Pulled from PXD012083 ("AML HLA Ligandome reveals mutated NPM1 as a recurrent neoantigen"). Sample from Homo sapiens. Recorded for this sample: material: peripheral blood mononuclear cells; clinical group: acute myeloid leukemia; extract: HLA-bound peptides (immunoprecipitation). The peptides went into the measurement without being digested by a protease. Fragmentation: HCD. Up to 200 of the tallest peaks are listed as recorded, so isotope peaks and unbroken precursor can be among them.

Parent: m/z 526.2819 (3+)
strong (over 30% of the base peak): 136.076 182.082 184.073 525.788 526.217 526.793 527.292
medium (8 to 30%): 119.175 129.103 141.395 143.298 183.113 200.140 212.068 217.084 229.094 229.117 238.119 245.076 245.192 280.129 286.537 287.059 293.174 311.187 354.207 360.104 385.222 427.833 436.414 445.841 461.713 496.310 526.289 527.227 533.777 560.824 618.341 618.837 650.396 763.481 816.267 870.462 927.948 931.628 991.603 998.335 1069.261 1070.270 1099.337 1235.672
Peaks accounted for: y1+ +Y 182.082, y5+ 650.396, y6+ +I 763.481, y8+ +DL 991.603, y8++ 496.310, y9++ +E 560.824, y10+ +D 1235.672, y10++ 618.341, b2+ +NN 229.094, b2-NH3+ 212.068, precursor+++ 526.289, int. DED 360.104, Y immonium 136.076, y10++ iso1 618.837
Proposed peptide: NNLDEDLIRKLAY
Chance of being right: 99%
Modifications: none | Calculated mass: 1575.8257 Da | Error: -1.1 ppm | Protein's organism: Homo sapiens | Order not shown by the fragments: D6-L7, R9-A12